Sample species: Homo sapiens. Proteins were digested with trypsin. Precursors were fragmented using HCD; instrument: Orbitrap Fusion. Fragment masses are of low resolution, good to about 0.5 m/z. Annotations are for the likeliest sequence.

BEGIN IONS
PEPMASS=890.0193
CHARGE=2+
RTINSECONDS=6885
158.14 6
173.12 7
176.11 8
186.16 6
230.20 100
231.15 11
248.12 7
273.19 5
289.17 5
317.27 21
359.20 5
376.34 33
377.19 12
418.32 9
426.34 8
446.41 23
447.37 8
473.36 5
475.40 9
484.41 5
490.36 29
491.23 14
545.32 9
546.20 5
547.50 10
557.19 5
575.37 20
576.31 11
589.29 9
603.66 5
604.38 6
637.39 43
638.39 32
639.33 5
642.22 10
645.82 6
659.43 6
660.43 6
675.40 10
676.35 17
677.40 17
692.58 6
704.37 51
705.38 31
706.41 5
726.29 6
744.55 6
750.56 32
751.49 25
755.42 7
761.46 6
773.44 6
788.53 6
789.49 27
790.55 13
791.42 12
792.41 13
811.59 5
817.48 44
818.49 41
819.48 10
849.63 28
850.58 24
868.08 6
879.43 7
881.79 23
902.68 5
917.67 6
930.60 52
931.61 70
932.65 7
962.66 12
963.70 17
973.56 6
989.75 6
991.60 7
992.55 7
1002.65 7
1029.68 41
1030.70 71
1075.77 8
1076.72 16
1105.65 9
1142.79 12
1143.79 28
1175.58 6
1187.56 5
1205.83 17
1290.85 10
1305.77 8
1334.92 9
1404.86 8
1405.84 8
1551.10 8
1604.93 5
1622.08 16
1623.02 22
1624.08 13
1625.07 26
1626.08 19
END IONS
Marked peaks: 376.34: y1; 490.36: y2; 637.39: y3; 750.56: y4; 849.63: y5; 962.66: y6; 1075.77: y7; 317.27: b1; 446.41: b2; 575.37: b3; 704.37: b4; 817.48: b5; 930.60: b6; 1029.68: b7; 1142.79: b8; 473.36: y2-NH3; 418.32: a2; 547.50: a3; 676.35: a4; 789.49: a5; 377.19: y1 isotope; 447.37: b2 isotope; 705.38: b4 isotope
Peptide matches:
  (tmt)-SEEELLVIFNK(tmt)	99%
Modified residues: a TMT 6/10/11-plex tag on the N-terminus and a TMT 6/10/11-plex tag on K11 | Error: +0.5 ppm | Matched intensity: 36% | Bonds covered: 10 of 10 | Protein: Cell growth-regulating nucleolar protein (LYAR, Q9NX58) | Position in protein: 350-360 | Taxon: Homo sapiens | Neutral mass: 1778.024 Da